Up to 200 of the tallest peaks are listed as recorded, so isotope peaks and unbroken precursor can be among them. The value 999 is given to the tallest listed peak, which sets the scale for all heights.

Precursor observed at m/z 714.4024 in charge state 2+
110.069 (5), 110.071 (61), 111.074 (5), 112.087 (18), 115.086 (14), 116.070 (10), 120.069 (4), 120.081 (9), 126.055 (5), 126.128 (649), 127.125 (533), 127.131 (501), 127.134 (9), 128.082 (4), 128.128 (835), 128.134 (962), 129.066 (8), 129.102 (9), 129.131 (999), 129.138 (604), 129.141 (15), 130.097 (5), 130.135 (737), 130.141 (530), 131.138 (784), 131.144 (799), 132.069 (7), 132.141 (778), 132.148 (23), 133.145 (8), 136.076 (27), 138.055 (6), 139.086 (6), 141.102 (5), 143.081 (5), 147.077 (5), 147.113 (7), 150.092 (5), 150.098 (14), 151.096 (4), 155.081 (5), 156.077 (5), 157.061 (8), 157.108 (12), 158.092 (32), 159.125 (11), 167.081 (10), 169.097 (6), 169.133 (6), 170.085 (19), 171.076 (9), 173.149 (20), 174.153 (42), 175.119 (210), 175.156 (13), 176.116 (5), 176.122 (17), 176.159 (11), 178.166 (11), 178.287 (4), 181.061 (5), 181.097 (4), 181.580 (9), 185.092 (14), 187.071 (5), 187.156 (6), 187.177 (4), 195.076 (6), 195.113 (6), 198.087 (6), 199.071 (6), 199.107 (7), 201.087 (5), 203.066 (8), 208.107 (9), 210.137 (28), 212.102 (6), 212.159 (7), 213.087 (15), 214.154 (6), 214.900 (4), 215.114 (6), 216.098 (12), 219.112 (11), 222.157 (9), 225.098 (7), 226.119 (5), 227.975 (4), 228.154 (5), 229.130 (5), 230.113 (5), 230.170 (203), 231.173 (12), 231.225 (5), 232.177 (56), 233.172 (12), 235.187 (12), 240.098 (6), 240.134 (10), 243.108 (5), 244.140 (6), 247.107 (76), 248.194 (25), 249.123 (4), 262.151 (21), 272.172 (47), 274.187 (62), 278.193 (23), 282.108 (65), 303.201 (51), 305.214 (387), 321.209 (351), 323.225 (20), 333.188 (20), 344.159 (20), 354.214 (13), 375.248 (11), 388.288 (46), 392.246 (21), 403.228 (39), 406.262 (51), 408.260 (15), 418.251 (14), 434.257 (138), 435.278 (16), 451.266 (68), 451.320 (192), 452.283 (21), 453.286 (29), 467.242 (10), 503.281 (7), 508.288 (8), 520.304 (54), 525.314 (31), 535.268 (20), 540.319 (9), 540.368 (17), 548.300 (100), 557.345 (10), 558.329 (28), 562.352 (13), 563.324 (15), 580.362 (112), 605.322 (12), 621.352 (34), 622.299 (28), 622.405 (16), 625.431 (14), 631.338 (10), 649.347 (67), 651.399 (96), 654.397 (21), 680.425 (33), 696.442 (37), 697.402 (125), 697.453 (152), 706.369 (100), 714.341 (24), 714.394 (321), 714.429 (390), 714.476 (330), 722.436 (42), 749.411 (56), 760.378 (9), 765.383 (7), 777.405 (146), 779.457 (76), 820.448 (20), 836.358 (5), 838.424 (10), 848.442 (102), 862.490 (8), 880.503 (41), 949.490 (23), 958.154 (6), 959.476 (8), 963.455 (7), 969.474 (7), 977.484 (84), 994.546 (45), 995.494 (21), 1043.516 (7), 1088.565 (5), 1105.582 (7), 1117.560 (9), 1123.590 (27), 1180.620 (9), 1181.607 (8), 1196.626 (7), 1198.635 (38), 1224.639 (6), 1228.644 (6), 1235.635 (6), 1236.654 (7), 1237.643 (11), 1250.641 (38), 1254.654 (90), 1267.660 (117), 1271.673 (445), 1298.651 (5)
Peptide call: [+304.2071]-ENTGAAEK[+304.2071] [firm, 99%]
Mods: a TMTpro tag on the N-terminus and a TMTpro tag on K8
Monoisotopic mass: 1426.7913 Da
Error: -0.7 ppm
Intensity explained: 69%
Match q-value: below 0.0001
Protein: Insulin-like growth factor 2 mRNA-binding protein 3 (Igf2bp3, Q9CPN8)
Location: 235-242
Organism: Mus musculus
Residues the ladder does not order: none
Matched peaks: 129.131 -> reporter, 128.134 -> reporter, 128.128 -> reporter, 131.144 -> reporter, 131.138 -> reporter, 132.141 -> reporter, 130.135 -> reporter, 126.128 -> reporter, 129.138 -> reporter, 127.125 -> reporter, 130.141 -> reporter, 127.131 -> reporter, 305.214 -> whole tag, 451.320 -> y1, 777.405 -> b5, 434.257 -> b1, 580.362 -> y2, 848.442 -> b6, 706.369 -> b4, 548.300 -> b2, 651.399 -> y3, 977.484 -> b7, 779.457 -> y5, 649.347 -> b3, 749.411 -> a5, 520.304 -> a2, 406.262 -> a1, 994.546 -> y7, 722.436 -> y4, 880.503 -> y6, 621.352 -> a3, 132.148 -> reporter, 949.490 -> a7, 820.448 -> a6, 344.159 -> internal NTGA, 129.141 -> reporter, 562.352 -> y2-H2O, 631.338 -> b3-H2O, 760.378 -> b5-NH3, 127.134 -> reporter, 133.145 -> reporter, 862.490 -> y6-H2O, 959.476 -> b7-H2O, 212.102 -> internal TGA-H2O, 230.113 -> internal TGA

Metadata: Derived from Mus musculus. Experimental condition: material: chondrocytes; extract: total protein (unenriched); fraction: 06. Peptides were produced with trypsin as the protease. Data were collected on Orbitrap Fusion Lumos.